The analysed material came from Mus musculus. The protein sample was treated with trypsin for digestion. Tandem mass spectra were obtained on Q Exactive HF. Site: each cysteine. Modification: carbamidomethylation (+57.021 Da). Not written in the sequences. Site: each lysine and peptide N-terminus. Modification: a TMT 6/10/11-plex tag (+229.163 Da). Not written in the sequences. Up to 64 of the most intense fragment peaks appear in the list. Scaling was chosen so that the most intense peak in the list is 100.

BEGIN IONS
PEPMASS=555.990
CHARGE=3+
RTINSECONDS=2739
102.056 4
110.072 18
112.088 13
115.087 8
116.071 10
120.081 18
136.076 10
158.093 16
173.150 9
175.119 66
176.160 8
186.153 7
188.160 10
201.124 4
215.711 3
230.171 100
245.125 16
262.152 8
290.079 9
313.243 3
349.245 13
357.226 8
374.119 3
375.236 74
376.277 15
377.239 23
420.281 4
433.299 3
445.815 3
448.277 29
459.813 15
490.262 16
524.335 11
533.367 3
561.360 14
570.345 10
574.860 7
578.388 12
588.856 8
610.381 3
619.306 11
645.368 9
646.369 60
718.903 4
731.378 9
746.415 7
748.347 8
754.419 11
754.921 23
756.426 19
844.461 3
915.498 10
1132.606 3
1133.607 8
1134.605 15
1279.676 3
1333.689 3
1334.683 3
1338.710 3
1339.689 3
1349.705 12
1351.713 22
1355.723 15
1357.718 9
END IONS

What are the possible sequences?
FALKEEDISR, probability 90%

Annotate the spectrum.
whole tag at 230.171, y3 at 375.236, y1 at 175.119, b7^2 at 646.369, b2 at 448.277, b1 at 377.239, imm(F) at 120.081, y2-NH3 at 245.125, y1-NH3 at 158.093, y4 at 490.262, b4^2 at 459.813, b3 at 561.360, a1 at 349.245, imm(R-NH3) at 112.088, y5 at 619.306, b5^2 at 524.335, y9^2 at 645.368, KEED internal at 731.378, y6 at 748.347, y3-H2O at 357.226, b6^2 at 588.856, y2 at 262.152, a2 at 420.281, imm(E) at 102.056, IS internal at 201.124, a3 at 533.367, EED internal at 374.119

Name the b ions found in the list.
b1, b2, b3, b4, b5, b6 and b7.

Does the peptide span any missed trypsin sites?
1 skipped, after K4.

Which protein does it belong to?
Mitochondrial fission regulator 1-like (Mtfr1l, Q9CWE0), residues 277 to 286.